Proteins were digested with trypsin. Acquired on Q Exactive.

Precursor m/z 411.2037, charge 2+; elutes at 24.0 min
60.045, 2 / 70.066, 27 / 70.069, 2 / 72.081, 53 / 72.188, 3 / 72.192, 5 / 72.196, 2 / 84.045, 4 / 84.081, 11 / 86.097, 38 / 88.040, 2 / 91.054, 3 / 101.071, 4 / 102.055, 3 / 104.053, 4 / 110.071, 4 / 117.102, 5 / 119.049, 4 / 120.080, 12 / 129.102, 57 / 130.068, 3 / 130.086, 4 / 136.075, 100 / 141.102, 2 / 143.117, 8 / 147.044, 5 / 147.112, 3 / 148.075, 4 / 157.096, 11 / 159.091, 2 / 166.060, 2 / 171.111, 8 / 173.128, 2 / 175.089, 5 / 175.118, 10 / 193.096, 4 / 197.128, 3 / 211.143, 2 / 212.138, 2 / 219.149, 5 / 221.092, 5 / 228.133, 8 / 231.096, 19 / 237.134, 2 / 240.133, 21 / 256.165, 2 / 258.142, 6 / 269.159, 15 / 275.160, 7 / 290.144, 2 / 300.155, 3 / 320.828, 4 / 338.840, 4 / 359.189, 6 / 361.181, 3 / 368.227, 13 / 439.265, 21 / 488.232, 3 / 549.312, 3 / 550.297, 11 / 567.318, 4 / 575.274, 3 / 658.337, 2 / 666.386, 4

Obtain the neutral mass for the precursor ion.
820.393 Da [(m/z − 1.00728) × 2].

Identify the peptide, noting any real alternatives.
{"YGIEKPD": 0.95}

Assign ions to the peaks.
231.096 [y(2)], 359.189 [y(3)], 488.232 [y(4)], 658.337 [y(6)], 221.092 [b(2)], 193.096 [a(2)], 300.155 [internal GIE], 70.066 [imm. P], 84.045 [imm. E-H2O], 84.081 [imm. K-NH3], 86.097 [imm. L/I], 88.040 [imm. D], 102.055 [imm. E], 136.075 [imm. Y]

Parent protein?
Acetoacetate metabolism regulatory protein AtoC (atoC, A0A0K2GEA7), residues 452 to 458.